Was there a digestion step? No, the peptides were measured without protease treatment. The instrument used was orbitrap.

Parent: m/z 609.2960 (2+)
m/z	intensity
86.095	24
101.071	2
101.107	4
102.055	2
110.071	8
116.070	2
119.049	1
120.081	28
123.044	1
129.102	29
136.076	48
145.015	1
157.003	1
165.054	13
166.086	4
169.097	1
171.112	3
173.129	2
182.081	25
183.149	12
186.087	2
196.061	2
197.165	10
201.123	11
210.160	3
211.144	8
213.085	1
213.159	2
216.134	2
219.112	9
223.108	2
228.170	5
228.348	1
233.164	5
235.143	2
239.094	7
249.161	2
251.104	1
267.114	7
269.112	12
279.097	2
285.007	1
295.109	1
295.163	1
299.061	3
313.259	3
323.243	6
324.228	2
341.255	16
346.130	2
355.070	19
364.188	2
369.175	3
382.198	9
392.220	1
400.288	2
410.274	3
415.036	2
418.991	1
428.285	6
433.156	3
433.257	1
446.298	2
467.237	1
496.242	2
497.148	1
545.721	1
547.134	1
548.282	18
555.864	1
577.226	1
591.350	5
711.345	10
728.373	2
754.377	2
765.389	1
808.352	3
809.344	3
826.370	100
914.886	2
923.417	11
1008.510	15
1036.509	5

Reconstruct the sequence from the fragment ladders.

Given a precursor m/z of 609.2960 and a charge of 2+, the neutral mass equals 1216.577 Da.

The y ions, taken from the C-terminus, build up from water plus a proton (19.018):
y1 182.081: +163.063 = Y
y2 295.163: +113.082 = L/I
y3 392.220: +97.057 = P
Last y -> MH+ (whole peptide): 825.36 = unidentified residues

b ladder from the N-terminus, baseline proton = 1.007:
b? 433.257: +432.250 = unidentified residues
b? 548.282: +115.025 = D
b? 711.345: +163.063 = Y
b? 826.370: +115.025 = D
b? 923.417: +97.047 = P
b? 1036.509: +113.092 = L/I
MH+ less water exceeds the last b ion by 163.07, corresponding to Y

Result: <gap 432.250>DYDPLY, incomplete where a mass is shown. L is written for L/I.

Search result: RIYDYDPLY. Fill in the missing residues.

Gap 432.250 -> RIY (432.249)
Peptide mass: 1216.576 Da (calculated).

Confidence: confident
Explained peaks: {"182.081": "y1 +Y", "295.163": "y2 +L", "392.220": "y3 +P", "433.257": "b3 +RIY", "548.282": "b4 +D", "711.345": "b5 +Y", "826.370": "b6 +D", "923.417": "b7 +P", "1036.509": "b8 +L", "808.352": "b6-18", "809.344": "b6-17", "1008.510": "a8", "183.149": "int. PL-28", "211.144": "int. PL", "213.085": "int. DP", "251.104": "int. YD-28", "279.097": "int. YD", "86.095": "L/I immonium", "136.076": "Y immonium"}